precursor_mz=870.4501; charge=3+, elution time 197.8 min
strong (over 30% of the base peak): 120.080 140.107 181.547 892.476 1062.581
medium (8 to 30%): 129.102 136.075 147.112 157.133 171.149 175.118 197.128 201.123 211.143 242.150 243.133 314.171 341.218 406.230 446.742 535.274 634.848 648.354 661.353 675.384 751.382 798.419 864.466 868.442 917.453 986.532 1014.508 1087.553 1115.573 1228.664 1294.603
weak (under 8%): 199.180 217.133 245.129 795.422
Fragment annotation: [(147.112, "y1"), (406.230, "y4"), (535.274, "y5"), (648.354, "y6"), (795.422, "y7"), (892.476, "y8"), (446.742, "y8^2"), (1062.581, "y10"), (798.419, "y15^2"), (314.171, "b3"), (1014.508, "b9"), (129.102, "y1-18"), (201.123, "y2-17"), (868.442, "b8-17"), (171.149, "a2"), (211.143, "internal-IP"), (217.133, "internal-PF-28"), (243.133, "internal-LE"), (245.129, "internal-PF"), (120.080, "imm. F")]
What it could be:
#1 VVDNTTAK(prop)EFADSLGIPFLETSAK: toss-up

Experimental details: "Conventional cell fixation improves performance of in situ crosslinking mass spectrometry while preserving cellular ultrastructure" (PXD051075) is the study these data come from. Species in the dataset: Escherichia coli and Homo sapiens. The digesting enzyme was trypsin. Instrument: Orbitrap Eclipse (fragmentation by HCD).